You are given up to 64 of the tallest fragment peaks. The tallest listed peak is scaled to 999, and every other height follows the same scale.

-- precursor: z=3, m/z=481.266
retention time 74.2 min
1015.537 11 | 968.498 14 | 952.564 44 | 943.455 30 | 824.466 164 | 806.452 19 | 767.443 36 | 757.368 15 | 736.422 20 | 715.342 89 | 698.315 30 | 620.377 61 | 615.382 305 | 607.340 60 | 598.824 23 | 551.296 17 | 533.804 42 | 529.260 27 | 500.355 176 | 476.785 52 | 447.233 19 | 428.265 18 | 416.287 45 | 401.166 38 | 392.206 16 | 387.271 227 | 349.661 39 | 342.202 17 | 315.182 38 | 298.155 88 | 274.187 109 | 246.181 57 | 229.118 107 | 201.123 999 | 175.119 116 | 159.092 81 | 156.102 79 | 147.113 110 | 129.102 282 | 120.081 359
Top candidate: DIFNKGFGFGLVK
Assignment confidence: 99%
PTMs: none
Elemental formula: C70H104N16O17
Share of listed intensity explained: 60%
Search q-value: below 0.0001
Species: Mus musculus
Fragment assignments:
120.081: imm. F
129.102: y1-H2O
147.113: y1
201.123: a2
229.118: b2
246.181: y2
416.287: y4
447.233: int FNKG
476.785: y9^2+
533.804: y10^2+
598.824: y11-NH3^2+
607.340: y11^2+
620.377: y6
767.443: y7
824.466: y8
952.564: y9

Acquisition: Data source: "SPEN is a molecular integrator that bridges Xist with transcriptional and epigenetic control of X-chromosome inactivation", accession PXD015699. Sample species: Mus musculus. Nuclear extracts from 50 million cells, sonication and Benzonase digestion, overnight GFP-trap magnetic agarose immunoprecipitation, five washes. Conditions of this sample: material: nuclear extract; extract: GFP-trap immunoprecipitate. Proteins were digested with trypsin. The peptide ions were fragmented by HCD; the mass spectrometer was Q Exactive HF-X.